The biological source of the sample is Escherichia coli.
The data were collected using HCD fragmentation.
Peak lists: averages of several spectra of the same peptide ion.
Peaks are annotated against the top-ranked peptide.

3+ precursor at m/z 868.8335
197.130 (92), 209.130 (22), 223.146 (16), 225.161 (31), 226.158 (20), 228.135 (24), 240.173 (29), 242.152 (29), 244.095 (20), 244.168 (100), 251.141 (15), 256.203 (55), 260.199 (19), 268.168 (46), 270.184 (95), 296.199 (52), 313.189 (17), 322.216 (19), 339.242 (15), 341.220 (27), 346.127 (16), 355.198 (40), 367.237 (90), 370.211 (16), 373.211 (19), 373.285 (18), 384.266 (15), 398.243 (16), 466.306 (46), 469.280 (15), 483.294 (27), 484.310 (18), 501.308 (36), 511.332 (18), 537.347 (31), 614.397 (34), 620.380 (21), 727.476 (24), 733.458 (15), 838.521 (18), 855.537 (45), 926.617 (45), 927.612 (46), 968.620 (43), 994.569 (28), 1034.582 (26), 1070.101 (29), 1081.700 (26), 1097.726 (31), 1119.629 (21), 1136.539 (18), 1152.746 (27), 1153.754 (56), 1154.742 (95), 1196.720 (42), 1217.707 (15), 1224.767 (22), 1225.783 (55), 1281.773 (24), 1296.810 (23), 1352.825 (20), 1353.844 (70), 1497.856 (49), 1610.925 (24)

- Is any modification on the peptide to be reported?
  Yes, carbamidomethylation on the N-terminus.

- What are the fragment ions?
  y2 244.17
y3 373.21
y4 501.31
y5 614.40
y6 727.48
y7 855.54
y8 968.62
y9 1081.70
y10 1152.75
y11 1281.77
y13 1497.86
y14 1610.93
y18 2+ 1034.58
y19 2+ 1070.10
y20 2+ 1119.63
y22 2+ 1217.71
b2 268.17
b3 367.24
b4 466.31
b5 537.35
b9 994.57
y2-H2O 226.16
y3-H2O 355.20
y4-H2O 483.29
y4-H2O 2+ 242.15
y7-NH3 838.52
b6-H2O 620.38
b7-H2O 733.46
a2 240.17
a3 339.24
int. PV 197.13
int. LN 228.14
int. NE 244.10
int. VVA 270.18
int. PVV 296.20
int. SEE 346.13
int. ILKE 484.31

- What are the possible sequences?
  [Carbamidomethyl]-LPVVATLNELSEEALIQILKEPK
Confidence: 99%